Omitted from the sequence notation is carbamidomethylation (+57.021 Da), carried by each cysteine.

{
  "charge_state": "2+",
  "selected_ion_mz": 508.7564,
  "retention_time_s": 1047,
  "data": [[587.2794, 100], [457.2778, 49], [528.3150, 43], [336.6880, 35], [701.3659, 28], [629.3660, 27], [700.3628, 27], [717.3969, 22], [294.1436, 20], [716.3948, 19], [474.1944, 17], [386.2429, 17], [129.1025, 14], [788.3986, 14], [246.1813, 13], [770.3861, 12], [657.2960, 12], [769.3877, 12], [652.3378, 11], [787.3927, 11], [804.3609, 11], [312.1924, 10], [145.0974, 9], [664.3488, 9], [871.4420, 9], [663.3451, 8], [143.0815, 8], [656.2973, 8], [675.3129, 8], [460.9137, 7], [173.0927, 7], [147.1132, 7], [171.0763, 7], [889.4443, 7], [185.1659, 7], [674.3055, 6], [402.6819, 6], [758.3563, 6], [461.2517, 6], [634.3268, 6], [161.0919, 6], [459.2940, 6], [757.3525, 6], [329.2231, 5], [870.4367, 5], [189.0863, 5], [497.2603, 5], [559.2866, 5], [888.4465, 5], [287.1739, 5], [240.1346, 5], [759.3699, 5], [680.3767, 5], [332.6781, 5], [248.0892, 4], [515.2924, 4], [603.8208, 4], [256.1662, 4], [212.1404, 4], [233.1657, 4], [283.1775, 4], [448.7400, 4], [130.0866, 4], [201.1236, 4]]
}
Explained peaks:
* 497.26 = y5
* 657.30 = y6 +C
* 804.36 = y7 +F
* 402.68 = y7++
* 185.17 = a2
Putative peptide: VLFCHGGAR, 90%
PTMs: only the fixed ones; Formula: C44H69N15O11S; Monoisotopic mass: 1015.5022 Da; Error: -3.9 ppm; Explained intensity: 5%; Precursor neutral mass: 1015.498 Da; Stretches of unproven order: V1-L2, H5-R9

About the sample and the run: Protease for the digest: trypsin. Acquisition: HCD on LTQ Orbitrap Elite.